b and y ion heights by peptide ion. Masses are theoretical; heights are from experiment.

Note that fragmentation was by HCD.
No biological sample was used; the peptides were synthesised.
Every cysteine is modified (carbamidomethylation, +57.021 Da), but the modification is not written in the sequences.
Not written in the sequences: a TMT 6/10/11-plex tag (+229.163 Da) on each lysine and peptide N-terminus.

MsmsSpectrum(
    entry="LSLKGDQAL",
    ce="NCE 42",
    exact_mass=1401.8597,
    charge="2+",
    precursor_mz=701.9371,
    productMz=np.array([132.102, 343.254, 430.286, 450.818, 479.328, 536.842, 543.370, 600.871, 636.390, 860.504, 973.588, 1060.620, 1072.677]),
    I=np.array([3, 32, 30, 9, 4, 100, 15, 18, 8, 10, 4, 10, 2]),
    ann=["y1", "b1", "b2", "b4^2", "b5^2", "b6^2", "b3", "b7^2", "b8^2", "y6", "y7", "y8", "b6"]
)

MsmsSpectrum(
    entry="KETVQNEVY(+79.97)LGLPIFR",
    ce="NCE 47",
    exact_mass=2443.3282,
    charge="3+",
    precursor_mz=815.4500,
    productMz=np.array([175.119, 294.218, 322.187, 358.739, 409.263, 435.271, 458.797, 522.826, 532.324, 579.848, 587.428, 644.369, 693.903, 702.430, 716.471, 815.514, 817.518, 916.587, 1044.645, 1058.543, 1157.612]),
    I=np.array([100, 10, 35, 78, 78, 6, 40, 59, 86, 56, 25, 56, 13, 40, 22, 24, 22, 11, 6, 8, 5]),
    ann=["y1", "b1^2", "y2", "b2^2", "b3^2", "y3", "b4^2", "b5^2", "y4", "b6^2", "b1", "b7^2", "b8^2", "y6", "b2", "y7", "b3", "b4", "b5", "y8", "y9"]
)

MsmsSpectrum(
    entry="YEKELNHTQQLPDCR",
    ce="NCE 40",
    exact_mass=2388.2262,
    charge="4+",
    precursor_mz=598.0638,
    productMz=np.array([175.119, 274.118, 335.150, 393.234, 440.271, 450.177, 458.259, 491.942, 504.792, 522.276, 534.628, 547.229, 561.334, 577.314, 618.355, 660.313, 686.885, 737.409, 788.372, 801.438, 916.431, 1008.577, 1017.478, 1121.661, 1235.704]),
    I=np.array([11, 5, 100, 3, 5, 4, 7, 12, 26, 4, 7, 36, 22, 4, 92, 12, 12, 4, 12, 2, 11, 3, 7, 1, 5]),
    ann=["y1", "y4^2", "y2", "b1", "b3^2", "y3", "b7^3", "b8^3", "b4^2", "b2", "b9^3", "y4", "b5^2", "b10^3", "b6^2", "y5", "b7^2", "b8^2", "y6", "b9^2", "y7", "b4", "y8", "b5", "b6"]
)

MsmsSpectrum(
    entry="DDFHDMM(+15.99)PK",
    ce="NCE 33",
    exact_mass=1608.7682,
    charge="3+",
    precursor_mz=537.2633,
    productMz=np.array([237.168, 310.686, 345.197, 372.679, 376.276, 430.193, 460.224, 473.328, 495.713, 502.249, 569.231, 575.783, 607.292, 620.364, 744.351, 751.404, 859.378, 866.431, 990.419]),
    I=np.array([6, 2, 2, 16, 22, 100, 23, 88, 25, 2, 26, 5, 20, 8, 5, 4, 5, 5, 1]),
    ann=["y2^2", "y3^2", "b1", "b4^2", "y1", "b5^2", "b2", "y2", "b6^2", "y6^2", "b7^2", "y7^2", "b3", "y3", "b4", "y4", "b5", "y5", "b6"]
)

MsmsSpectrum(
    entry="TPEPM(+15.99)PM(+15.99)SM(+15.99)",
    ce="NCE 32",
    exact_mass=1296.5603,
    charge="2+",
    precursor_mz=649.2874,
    productMz=np.array([166.053, 253.085, 331.218, 400.121, 497.173, 557.313, 654.366, 741.262, 801.401, 1045.490, 1132.522]),
    I=np.array([10, 21, 15, 3, 52, 55, 7, 5, 100, 7, 2]),
    ann=["y1", "y2", "b1", "y3", "y4", "b3", "b4", "y6", "b5", "b7", "b8"]
)

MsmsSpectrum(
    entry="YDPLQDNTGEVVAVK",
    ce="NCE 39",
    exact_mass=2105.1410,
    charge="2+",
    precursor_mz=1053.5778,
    productMz=np.array([376.276, 393.234, 475.344, 508.260, 546.381, 605.313, 645.450, 718.397, 744.518, 846.456, 873.561, 930.582, 961.483, 1031.630, 1075.526, 1145.673, 1176.573, 1233.595, 1260.700, 1362.637, 1388.758, 1461.706, 1560.774, 1598.895, 1631.811]),
    I=np.array([37, 14, 19, 100, 28, 5, 15, 10, 8, 9, 2, 6, 13, 4, 4, 6, 3, 2, 3, 8, 1, 6, 2, 6, 2]),
    ann=["y1", "b1", "y2", "b2", "y3", "b3", "y4", "b4", "y5", "b5", "y6", "y7", "b6", "y8", "b7", "y9", "b8", "b9", "y10", "b10", "y11", "b11", "b12", "y13", "b13"]
)